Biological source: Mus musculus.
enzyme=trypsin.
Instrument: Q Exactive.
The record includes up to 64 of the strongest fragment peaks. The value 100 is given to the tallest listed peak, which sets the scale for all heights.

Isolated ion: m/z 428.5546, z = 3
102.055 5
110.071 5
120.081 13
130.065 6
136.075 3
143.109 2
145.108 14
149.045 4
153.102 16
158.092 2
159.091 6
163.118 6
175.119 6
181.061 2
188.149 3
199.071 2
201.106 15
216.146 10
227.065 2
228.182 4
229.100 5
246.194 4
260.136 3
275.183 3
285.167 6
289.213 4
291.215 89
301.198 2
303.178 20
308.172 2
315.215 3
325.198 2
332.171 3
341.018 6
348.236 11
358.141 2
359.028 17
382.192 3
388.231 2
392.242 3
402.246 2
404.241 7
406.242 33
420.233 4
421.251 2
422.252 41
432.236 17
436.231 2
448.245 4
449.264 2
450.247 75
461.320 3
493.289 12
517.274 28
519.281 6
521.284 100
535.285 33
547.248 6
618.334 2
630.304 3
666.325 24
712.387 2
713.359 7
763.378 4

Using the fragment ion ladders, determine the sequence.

With m/z 428.5546 and charge 3+, the precursor has a neutral mass of 1282.642 Da.

y-ion series, C-terminus onward, starting at 19.018 (water plus a proton):
y1 291.215: +272.197 = K(+144.10)
y2 406.242: +115.027 = D
y3 535.285: +129.043 = E
y4 666.325: +131.040 = M
y5 763.378: +97.053 = P
From the end of the y ladder to the whole peptide (MH+): 520.27 = residues not identified by this step

In the b series, reading runs from the N-terminus and begins at a proton (1.007):
b1 216.146: +215.139 = A with the terminal +144.10
b2 303.178: +87.032 = S
b3 450.247: +147.069 = F
b4 521.284: +71.037 = A
b5 618.334: +97.050 = P

The peptide matched here is (+144.10)-ASFAPMEDK(+144.10); its mass is calculated as 1282.647 Da.

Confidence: very high, 99%
Marked peaks: 102.055 -> E immonium, 120.081 -> F immonium, 145.108 -> tag ion, 188.149 -> a1, 201.106 -> int(PM-CO), 216.146 -> b1, 229.100 -> int(PM), 275.183 -> a2, 285.167 -> b2-H2O, 291.215 -> y1, 303.178 -> b2, 358.141 -> int(PME), 382.192 -> y5²⁺, 388.231 -> y2-H2O, 406.242 -> y2, 422.252 -> a3, 432.236 -> b3-H2O, 450.247 -> b3, 493.289 -> a4, 517.274 -> y3-H2O, 521.284 -> b4, 535.285 -> y3, 618.334 -> b5, 666.325 -> y4, 763.378 -> y5